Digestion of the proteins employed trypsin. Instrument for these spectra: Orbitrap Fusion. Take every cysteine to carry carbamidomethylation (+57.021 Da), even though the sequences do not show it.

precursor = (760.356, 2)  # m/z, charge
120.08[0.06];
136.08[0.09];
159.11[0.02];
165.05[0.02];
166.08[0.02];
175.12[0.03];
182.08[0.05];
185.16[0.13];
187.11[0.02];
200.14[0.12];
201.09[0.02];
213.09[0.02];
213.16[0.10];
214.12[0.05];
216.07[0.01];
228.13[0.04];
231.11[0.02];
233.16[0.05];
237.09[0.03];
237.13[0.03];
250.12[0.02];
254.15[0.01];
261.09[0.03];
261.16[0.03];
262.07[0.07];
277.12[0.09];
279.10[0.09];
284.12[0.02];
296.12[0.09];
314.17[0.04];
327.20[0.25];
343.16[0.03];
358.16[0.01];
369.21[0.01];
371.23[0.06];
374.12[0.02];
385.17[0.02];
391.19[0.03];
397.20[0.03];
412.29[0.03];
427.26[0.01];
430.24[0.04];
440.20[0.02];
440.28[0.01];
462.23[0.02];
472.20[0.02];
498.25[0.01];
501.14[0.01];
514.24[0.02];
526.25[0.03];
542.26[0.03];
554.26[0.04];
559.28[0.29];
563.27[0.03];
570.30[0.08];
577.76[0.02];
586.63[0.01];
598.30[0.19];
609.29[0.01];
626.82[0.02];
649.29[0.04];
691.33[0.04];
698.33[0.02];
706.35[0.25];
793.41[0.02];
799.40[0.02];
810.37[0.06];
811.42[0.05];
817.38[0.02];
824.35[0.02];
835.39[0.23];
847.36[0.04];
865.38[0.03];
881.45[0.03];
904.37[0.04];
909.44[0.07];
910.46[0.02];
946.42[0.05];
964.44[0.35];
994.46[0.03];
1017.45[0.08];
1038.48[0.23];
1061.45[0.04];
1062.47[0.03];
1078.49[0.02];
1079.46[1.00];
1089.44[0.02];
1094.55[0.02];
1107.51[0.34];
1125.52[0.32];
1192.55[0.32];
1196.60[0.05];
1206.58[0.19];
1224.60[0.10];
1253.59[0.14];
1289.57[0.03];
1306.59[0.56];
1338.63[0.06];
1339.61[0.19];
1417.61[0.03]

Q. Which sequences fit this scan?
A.
  FLEAHPDVESVNY [99%]

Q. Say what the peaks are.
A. 1107.51 = b10-H2O, 1125.52 = b10, 1038.48 = b9, 598.30 = b5, 1206.58 = b11-H2O, 1224.60 = b11, 136.08 = immonium Y, 279.10 = y2-NH3, 296.12 = y2, 570.30 = a5, 909.44 = b8, 810.37 = b7, 120.08 = immonium F, 1338.63 = b12, 1196.60 = a11, 233.16 = a2, 182.08 = y1, 314.17 = internal LEA, 554.26 = b10-H2O^2, 563.27 = b10^2, 261.16 = b2, 881.45 = a8